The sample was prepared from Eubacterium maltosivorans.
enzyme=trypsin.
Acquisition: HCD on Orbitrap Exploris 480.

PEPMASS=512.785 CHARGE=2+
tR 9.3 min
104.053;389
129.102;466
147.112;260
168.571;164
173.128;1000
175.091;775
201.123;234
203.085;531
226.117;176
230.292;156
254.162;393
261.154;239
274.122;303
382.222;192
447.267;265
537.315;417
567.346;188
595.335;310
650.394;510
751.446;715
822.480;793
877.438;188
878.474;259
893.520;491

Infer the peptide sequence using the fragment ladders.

A neutral mass of 1023.555 Da follows from the precursor at m/z 512.785 with charge 2+.

In the y series, reading runs from the C-terminus and begins at water plus a proton (19.018):
y1 147.112: +128.094 = K
y? 537.315: +390.203 = a gap (residues unknown)
y? 650.394: +113.079 = L/I
y? 751.446: +101.052 = T
y? 822.480: +71.034 = A
y? 893.520: +71.040 = A
Delta (MH+ - last y): 131.04 = M

Start at 1.007 (a proton) and follow the b series from the N-terminus:
b2 203.085: +202.078 = a gap consistent with A + M, or C + V, or D + S, or T + T
b3 274.122: +71.037 = A

These singly charged ions give only part of the sequence: MAATL[390.203]K. L is written for L/I.

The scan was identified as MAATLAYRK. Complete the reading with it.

- AYR: calculated 390.202, observed 390.203
Whole peptide: calculated 1023.554 Da, measured 1023.555.

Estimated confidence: 99%
Matched peaks:
m/z 147.112: y1 +K
m/z 537.315: y4 +AYR
m/z 650.394: y5 +L
m/z 751.446: y6 +T
m/z 822.480: y7 +A
m/z 893.520: y8 +A
m/z 447.267: y8++
m/z 203.085: b2 +MA
m/z 274.122: b3 +A
m/z 129.102: y1-H2O
m/z 175.091: a2
m/z 104.053: Imm-M